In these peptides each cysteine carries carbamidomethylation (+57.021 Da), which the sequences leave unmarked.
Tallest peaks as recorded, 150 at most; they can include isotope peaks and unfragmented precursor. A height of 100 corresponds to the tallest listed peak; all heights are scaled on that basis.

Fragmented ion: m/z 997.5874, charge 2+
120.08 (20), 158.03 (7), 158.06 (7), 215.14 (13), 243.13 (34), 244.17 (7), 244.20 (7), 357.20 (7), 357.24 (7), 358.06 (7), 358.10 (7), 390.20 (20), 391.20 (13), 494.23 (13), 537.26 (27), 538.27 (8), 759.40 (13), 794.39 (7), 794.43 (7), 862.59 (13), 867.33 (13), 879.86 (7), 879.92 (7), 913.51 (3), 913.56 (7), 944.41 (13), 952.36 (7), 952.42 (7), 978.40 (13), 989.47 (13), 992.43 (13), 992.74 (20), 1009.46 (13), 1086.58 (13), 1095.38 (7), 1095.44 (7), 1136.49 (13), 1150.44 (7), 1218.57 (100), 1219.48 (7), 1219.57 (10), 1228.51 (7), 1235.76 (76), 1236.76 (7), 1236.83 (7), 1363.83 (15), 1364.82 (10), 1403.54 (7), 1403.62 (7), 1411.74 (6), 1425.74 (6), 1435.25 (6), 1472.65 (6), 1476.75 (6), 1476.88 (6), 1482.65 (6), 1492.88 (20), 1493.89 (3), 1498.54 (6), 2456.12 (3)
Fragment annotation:
m/z 215.14: a2
m/z 243.13: b2
m/z 357.24: y3
m/z 390.20: b3
m/z 759.40: b6
m/z 1235.76: y11
m/z 1236.76: y11 iso1
m/z 1363.83: y12
m/z 1364.82: y12 iso1
Likeliest peptide: EIFIQQPILLELEAPIK [strong]
PTMs: none; Elemental formula: C95H156N20O26; Precursor error: +5.2 ppm; Intensity explained: 26%; Bond coverage: 5 of 16; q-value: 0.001; Measured neutral mass: 1993.160 Da

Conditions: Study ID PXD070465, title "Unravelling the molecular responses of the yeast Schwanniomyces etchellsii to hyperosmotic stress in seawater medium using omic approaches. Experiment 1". The sample: organism: Schwanniomyces etchellsii; strain: CECT 11406; material: yeast cells. For digestion, trypsin was used. Instrument = TripleTOF 6600+.